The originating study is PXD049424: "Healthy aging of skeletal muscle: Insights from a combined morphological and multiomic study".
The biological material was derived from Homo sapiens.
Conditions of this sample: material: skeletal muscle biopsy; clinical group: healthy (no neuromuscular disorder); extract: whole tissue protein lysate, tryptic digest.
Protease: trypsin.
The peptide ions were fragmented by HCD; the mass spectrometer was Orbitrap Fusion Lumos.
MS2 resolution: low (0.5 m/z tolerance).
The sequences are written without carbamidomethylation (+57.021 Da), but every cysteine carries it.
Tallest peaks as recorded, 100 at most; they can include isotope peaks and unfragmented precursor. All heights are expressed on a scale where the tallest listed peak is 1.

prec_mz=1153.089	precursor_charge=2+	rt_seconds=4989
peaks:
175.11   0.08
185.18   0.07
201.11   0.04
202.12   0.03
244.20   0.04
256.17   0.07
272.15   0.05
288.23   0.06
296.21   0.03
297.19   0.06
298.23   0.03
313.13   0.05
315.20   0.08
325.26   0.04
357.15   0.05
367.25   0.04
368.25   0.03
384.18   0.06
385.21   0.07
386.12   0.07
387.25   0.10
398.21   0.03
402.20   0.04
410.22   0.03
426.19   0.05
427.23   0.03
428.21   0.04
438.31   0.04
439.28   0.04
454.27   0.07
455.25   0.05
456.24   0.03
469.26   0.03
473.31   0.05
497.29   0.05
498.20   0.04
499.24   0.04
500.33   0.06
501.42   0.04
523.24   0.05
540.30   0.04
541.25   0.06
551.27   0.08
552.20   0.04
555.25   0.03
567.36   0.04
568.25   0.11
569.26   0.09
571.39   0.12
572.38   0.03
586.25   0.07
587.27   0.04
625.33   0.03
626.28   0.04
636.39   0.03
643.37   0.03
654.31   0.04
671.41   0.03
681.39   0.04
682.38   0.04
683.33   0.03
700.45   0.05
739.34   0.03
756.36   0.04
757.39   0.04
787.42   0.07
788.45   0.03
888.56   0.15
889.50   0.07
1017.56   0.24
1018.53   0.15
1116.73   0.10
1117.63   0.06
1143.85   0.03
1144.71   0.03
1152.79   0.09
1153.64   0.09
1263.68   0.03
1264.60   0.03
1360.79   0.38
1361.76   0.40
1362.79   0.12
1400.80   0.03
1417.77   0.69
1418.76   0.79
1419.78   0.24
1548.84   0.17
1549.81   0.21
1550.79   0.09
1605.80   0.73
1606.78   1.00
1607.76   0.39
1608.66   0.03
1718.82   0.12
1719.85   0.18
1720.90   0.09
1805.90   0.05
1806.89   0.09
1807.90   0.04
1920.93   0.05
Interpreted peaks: none made
Leading candidate: not identified